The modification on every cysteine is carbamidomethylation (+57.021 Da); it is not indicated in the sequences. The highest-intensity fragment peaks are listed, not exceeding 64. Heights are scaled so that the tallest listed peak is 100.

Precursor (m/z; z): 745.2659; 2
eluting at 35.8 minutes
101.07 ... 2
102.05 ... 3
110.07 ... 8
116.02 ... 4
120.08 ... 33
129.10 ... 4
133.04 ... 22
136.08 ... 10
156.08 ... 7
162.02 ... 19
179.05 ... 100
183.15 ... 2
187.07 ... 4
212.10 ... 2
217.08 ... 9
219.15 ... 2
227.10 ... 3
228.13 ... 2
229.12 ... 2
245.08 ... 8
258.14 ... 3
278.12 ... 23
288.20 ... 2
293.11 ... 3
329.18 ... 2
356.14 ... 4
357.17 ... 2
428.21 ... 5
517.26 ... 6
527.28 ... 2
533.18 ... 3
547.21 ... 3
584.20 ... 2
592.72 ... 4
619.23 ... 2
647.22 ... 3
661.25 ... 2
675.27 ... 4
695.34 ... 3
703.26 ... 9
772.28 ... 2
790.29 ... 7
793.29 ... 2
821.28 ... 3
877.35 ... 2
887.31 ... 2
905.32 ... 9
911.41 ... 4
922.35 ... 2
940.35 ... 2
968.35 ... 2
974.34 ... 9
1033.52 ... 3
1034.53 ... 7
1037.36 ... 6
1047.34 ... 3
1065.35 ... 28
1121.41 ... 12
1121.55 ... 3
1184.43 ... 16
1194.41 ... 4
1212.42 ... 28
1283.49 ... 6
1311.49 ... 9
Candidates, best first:
* DEGTYHSDCFVC - 99%
Elemental formula: C61H84N16O24S2
Calculated monoisotopic mass: 1488.5286 Da
Matched intensity: 70%
Bond coverage: 7 of 11
From protein: Four and a half LIM domains protein 2-like (LOC116299766, A0A6P8IAU5)
Protein positions: 81-92
Order taken from the database: D1-E2, G3-H6
Identified fragments:
179.05 → y1
278.12 → y2
245.08 → b2
703.26 → b6
790.29 → b7
905.32 → b8
1065.35 → b9
533.18 → b9^2
1212.42 → b10
1311.49 → b11
772.28 → b7-H2O
887.31 → b8-H2O
1047.34 → b9-H2O
1194.41 → b10-H2O
217.08 → a2
675.27 → a6
1037.36 → a9
1184.43 → a10
1283.49 → a11
187.07 → internal EG
102.05 → imm(E)
110.07 → imm(H)
120.08 → imm(F)
133.04 → imm(C(cam))
136.08 → imm(Y)

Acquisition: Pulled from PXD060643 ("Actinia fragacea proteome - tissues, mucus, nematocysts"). Organism: Actinia fragacea. Sample conditions: extract: SDT buffer protein extract, trypsin digest. Proteolytic enzyme: trypsin. The peptide ions were fragmented by HCD; the mass spectrometer was Q Exactive HF.